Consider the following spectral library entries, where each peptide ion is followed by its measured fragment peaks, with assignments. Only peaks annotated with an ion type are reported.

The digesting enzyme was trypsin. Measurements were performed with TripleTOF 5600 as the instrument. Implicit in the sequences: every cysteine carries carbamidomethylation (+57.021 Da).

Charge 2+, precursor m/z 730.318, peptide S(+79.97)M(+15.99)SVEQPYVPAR
m/z 702.393 intensidad 100 <y6+>
m/z 959.493 intensidad 71 <y8+>
m/z 343.210 intensidad 61 <y3+>
m/z 1019.452 intensidad 30 <b9-H3PO4+>
m/z 830.446 intensidad 23 <y7+>
m/z 1058.567 intensidad 23 <y9+>
m/z 483.135 intensidad 20 <b4-H2O+>
m/z 660.264 intensidad 19 <b6-H3PO4+>
m/z 1145.593 intensidad 18 <y10+>
m/z 532.213 intensidad 15 <b5-H3PO4+>
m/z 1117.438 intensidad 12 <b9+>
m/z 403.169 intensidad 11 <b4-H3PO4+>
m/z 315.042 intensidad 11 <b2+>
m/z 442.277 intensidad 10 <y4+>
m/z 920.381 intensidad 8 <b8-H3PO4+>
m/z 384.066 intensidad 8 <b3-H2O+>
m/z 813.424 intensidad 7 <y7-NH3+>
m/z 758.236 intensidad 5 <b6+>
m/z 941.497 intensidad 5 <y8-H2O+>
Chance of being right: 99%

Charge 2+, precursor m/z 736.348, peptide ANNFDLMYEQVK
m/z 1025.505 intensidad 100 <y8+>
m/z 666.346 intensidad 95 <y5+>
m/z 797.387 intensidad 50 <y6+>
m/z 1286.609 intensidad 50 <y10+>
m/z 910.458 intensidad 45 <y7+>
m/z 1172.572 intensidad 35 <y9+>
m/z 503.282 intensidad 32 <y4+>
m/z 246.181 intensidad 30 <y2+>
m/z 186.089 intensidad 25 <b2+>
m/z 447.193 intensidad 25 <b4+>
m/z 258.109 intensidad 20 <int. EQ>
m/z 147.113 intensidad 20 <y1+>
m/z 300.133 intensidad 20 <b3+>
m/z 430.176 intensidad 15 <b4-NH3+>
Chance of being right: 99%